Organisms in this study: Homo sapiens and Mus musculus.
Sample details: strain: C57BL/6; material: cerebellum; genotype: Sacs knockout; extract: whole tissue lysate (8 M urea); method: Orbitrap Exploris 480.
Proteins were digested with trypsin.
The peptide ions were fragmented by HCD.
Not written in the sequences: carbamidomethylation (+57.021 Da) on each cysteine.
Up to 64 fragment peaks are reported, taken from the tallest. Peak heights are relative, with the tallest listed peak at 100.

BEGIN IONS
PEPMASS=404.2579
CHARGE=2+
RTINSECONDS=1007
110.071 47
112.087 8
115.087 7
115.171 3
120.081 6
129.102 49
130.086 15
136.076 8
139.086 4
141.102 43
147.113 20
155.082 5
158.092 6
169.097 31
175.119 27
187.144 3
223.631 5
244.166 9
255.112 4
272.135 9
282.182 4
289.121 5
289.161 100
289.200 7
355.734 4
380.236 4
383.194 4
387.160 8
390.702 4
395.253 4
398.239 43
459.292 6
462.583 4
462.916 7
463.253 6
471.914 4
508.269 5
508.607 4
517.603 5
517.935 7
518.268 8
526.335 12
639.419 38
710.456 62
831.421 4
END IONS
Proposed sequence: PALKPGPK, 99%
Calculated monoisotopic mass: 806.5014 Da
Intensity explained: 51%
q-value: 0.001
Protein match: Microtubule-associated protein 4 (Map4, P27546)
Species: Mus musculus
Precursor neutral mass: 806.501 Da
Specificity: one end was not made by the enzyme
Order taken from the database: P5-G6
Fragment ions:
ion	m/z
y1-H2O+	129.102
y1-NH3+	130.086
a2+	141.102
y1+	147.113
internal PG	155.082
b2+	169.097
y2+	244.166
b3+	282.182
y7++	355.734
prec-H2O++	395.253
y4+	398.239
y5+	526.335
y6+	639.419
y7+	710.456